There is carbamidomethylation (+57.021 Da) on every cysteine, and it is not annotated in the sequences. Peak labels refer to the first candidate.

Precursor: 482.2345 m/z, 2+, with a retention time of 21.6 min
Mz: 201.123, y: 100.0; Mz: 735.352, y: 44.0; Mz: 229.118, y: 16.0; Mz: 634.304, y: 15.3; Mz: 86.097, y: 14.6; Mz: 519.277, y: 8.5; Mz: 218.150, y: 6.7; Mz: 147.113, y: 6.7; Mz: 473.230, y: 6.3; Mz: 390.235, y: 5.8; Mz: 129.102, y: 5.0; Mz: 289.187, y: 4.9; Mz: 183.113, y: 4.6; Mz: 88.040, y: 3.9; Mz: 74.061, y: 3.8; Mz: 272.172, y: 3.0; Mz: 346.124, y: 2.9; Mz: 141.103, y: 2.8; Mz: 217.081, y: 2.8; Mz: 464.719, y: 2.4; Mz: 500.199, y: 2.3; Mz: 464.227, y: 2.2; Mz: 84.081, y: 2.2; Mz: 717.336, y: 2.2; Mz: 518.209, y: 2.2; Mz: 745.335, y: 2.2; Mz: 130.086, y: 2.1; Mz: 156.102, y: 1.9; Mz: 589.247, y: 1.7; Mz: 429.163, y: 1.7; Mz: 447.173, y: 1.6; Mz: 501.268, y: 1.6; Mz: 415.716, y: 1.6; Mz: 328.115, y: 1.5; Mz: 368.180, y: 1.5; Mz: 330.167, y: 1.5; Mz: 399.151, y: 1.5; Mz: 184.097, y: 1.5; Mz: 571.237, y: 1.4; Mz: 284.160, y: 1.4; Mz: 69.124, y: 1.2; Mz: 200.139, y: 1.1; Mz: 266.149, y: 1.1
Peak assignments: 74.06 T immonium; 84.08 K-NH3 immonium; 86.10 L/I immonium; 88.04 a1; 129.10 y1-H2O; 130.09 y1-NH3; 147.11 y1; 200.14 y2-H2O; 201.12 a2; 217.08 int TD; 218.15 y2; 229.12 b2; 289.19 y3; 328.12 int TDE-H2O; 330.17 b3; 346.12 int TDE; 368.18 y7++; 390.24 y4; 415.72 y8-H2O++; 447.17 int TDET; 473.23 precursor-H2O++; 501.27 y5-H2O; 519.28 y5; 634.30 y6; 717.34 y7-H2O; 735.35 y7
Candidate: DLTDETAAK
Reliability: confident
Modifications: none; Bond coverage: 7 of 8; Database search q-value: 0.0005; Protein match: ATP synthase subunit alpha (atpA, A0A3G8M7C4); Protein positions: 488-496

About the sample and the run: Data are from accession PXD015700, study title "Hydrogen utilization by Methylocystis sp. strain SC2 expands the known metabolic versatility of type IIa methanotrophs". Biological source: Methylocystis hydrogenophila. Sample details: strain: SC2; material: cells. Digestion protease: trypsin. Mass spectrometer used: Q Exactive.